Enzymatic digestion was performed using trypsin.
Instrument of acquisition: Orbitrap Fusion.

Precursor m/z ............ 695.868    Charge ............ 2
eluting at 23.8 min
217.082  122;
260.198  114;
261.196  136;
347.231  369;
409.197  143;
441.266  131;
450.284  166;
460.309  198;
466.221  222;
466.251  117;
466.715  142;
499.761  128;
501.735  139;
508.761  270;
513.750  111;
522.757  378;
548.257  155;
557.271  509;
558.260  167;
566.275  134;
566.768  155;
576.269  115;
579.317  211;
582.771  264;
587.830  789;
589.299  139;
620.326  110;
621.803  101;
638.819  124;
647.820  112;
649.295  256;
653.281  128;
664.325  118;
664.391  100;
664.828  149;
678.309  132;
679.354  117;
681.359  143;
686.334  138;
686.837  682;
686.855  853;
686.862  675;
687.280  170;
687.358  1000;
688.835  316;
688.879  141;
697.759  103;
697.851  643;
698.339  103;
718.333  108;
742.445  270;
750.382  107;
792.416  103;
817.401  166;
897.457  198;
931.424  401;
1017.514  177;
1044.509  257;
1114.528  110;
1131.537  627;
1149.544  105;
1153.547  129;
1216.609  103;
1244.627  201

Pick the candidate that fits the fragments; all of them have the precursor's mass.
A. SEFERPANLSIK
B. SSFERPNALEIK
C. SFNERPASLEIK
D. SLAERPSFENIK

Best fit: A
b and y ions matched to peaks: 15 for A, 4 for B, 4 for C and 5 for D.

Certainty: 0.99
Assigned peaks: {"260.198": "y2", "347.231": "y3", "460.309": "y4", "742.445": "y7", "587.830": "y10 2+", "217.082": "b2", "649.295": "b5", "409.197": "b7 2+", "931.424": "b8", "466.221": "b8 2+", "1044.509": "b9", "522.757": "b9 2+", "1131.537": "b10", "566.275": "b10 2+", "1244.627": "b11", "441.266": "y8-NH3 2+", "579.317": "y10-NH3 2+", "513.750": "b9-H2O 2+", "1114.528": "b10-NH3", "557.271": "b10-H2O 2+", "686.862": "precursor-H2O 2+", "687.358": "precursor-NH3 2+"}